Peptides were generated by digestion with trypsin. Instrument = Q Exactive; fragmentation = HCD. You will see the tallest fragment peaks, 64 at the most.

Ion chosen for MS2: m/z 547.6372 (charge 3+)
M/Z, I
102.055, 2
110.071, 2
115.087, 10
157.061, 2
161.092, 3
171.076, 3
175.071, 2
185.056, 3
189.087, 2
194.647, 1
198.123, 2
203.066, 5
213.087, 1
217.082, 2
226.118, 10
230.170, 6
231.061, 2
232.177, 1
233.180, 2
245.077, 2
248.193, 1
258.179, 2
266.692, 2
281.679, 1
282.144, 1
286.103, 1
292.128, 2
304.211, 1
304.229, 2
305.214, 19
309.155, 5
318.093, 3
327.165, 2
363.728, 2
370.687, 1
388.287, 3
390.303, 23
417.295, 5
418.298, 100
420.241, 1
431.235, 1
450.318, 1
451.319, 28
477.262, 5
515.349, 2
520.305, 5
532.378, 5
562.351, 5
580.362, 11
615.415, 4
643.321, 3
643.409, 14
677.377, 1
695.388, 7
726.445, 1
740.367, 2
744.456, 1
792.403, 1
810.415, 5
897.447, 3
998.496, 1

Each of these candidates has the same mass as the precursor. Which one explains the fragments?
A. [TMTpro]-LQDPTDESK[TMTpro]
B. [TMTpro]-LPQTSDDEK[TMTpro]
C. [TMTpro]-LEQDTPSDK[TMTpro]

The answer is [TMTpro]-LPQTSDDEK[TMTpro], option B.

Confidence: 99%
Fragment ions: Imm-E (102.06), TS-CO internal (161.09), TS-H2O internal (171.08), SD-CO internal (175.07), SD-H2O internal (185.06), TS internal (189.09), PQ-CO internal (198.12), SD internal (203.07), DE-CO internal (217.08), PQ internal (226.12), DD internal (231.06), DE internal (245.08), y(2)-H2O++ (281.68), tag ion (305.21), PQT-H2O internal (309.16), SDD internal (318.09), PQT internal (327.17), a(1) (390.30), b(1) (418.30), y(1) (451.32), b(2) (515.35), y(2)-H2O (562.35), y(2) (580.36), a(3) (615.42), b(3) (643.41), y(3)-H2O (677.38), y(3) (695.39), b(4)-H2O (726.45), b(4) (744.46), y(4)-H2O (792.40), y(4) (810.42), y(5) (897.45), y(6) (998.50)